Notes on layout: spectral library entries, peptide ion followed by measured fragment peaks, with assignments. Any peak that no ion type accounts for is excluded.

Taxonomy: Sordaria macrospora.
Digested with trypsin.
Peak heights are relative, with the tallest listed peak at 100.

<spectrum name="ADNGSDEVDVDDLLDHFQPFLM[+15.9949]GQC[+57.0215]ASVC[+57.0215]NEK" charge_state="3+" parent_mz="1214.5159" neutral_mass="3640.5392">
<productMz>390.197 445.169 550.229 560.191 649.298 672.214 736.328 771.281 807.365 967.397 1152.480 1235.518 1299.512 1412.596 1413.588 1427.617 1428.108 1592.716 1656.711 1931.810 1985.861 2068.896</productMz>
<y>11 8 48 12 18 9 32 9 21 43 67 19 29 10 11 10 29 32 100 9 25 15</y>
<assignment>"y3" "b5" "y4" "b6" "y5" "b7-NH3" "y6" "b8-NH3" "y7" "y8" "y10" "y11-CH4SO" "y11" "y12" "y12+i" "y24(2+)" "y24(2+)+i" "y14-CH4SO" "y14" "y16" "b18" "y17"</assignment>
</spectrum>
How sure: firm, 99%